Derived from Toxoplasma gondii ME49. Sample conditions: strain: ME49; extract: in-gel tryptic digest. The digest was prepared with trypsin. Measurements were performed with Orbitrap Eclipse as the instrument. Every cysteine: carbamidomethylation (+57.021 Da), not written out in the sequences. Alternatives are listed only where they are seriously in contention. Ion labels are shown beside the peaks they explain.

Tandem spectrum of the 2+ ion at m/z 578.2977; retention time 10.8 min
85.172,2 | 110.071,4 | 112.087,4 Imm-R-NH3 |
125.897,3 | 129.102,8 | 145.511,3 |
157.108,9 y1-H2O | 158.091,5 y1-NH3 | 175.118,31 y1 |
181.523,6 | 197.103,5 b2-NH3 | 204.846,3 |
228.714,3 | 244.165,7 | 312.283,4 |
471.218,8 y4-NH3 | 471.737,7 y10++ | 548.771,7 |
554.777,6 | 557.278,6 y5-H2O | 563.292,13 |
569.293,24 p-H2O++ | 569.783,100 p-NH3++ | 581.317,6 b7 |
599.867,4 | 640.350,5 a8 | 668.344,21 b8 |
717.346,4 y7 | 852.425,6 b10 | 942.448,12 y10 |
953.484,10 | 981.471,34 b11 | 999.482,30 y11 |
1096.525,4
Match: RGPGAAASPSER 99%
PTMs: none | Elemental formula: C46H78N18O17 | Error: +1.4 ppm | Bonds covered: 7 of 11 | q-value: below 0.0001 | Protein: AT hook motif-containing protein (TGME49_309250, S8ESA1) | Position in protein: 1334-1345 | Species: Toxoplasma gondii | Stretches of unproven order: P3-A5, P9-S10